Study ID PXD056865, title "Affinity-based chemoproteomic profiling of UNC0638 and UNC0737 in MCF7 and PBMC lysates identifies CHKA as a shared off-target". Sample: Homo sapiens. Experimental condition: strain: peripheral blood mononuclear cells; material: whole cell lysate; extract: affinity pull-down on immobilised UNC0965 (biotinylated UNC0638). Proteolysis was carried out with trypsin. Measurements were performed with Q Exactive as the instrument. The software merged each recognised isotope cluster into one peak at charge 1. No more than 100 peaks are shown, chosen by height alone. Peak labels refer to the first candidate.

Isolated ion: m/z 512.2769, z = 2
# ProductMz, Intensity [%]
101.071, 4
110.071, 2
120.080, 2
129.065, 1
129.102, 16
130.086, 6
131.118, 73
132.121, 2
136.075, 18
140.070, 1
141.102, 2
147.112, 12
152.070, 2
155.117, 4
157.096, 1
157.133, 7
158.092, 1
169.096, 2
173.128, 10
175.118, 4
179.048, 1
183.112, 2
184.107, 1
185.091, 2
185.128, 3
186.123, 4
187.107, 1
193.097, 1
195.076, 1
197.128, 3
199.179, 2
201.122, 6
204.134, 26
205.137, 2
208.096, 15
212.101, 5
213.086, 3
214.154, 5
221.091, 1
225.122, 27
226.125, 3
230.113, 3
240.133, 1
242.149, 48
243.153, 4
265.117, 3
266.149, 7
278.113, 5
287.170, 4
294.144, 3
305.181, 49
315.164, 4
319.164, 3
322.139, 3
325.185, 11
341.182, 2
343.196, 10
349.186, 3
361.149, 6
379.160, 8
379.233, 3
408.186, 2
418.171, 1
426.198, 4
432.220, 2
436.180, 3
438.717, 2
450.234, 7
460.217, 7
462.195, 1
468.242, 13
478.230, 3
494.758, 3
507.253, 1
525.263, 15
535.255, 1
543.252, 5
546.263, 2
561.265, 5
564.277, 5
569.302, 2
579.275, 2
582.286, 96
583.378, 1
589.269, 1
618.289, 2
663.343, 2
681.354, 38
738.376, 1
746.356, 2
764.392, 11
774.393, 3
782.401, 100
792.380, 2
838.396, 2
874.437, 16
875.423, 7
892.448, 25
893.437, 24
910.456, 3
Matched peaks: 147.112 [y1], 204.134 [y2], 305.181 [y3], 468.242 [y4], 525.263 [y5], 582.286 [y6], 681.354 [y7], 341.182 [y7++], 782.401 [y8], 910.456 [y9], 242.149 [b2], 343.196 [b3], 129.102 [y1-H2O], 130.086 [y1-NH3], 186.123 [y2-H2O], 187.107 [y2-NH3], 287.170 [y3-H2O], 450.234 [y4-H2O], 507.253 [y5-H2O], 564.277 [y6-H2O], 663.343 [y7-H2O], 764.392 [y8-H2O], 892.448 [y9-H2O], 893.437 [y9-NH3], 225.122 [b2-NH3], 325.185 [b3-H2O], 214.154 [a2], 157.096 [internal VG], 173.128 [internal TV-CO], 183.112 [internal TV-H2O], 193.097 [internal GY-CO], 201.122 [internal TV], 212.101 [internal QT-H2O], 221.091 [internal GY], 230.113 [internal QT], 265.117 [internal YT], 278.113 [internal GGY], 315.164 [internal TVGG], 322.139 [internal GYT], 379.160 [internal GGYT], 101.071 [imm Q], 136.075 [imm Y], 205.137 [y2 M+1], 226.125 [b2-NH3 M+1], 243.153 [b2 M+1]
Match: LQTVGGYTGK [99%]
Matched intensity: 73%
Bonds covered: 9 of 9
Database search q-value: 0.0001
Protein match: Protein SLFN14 (SLFN14, P0C7P3)
Location: 496-505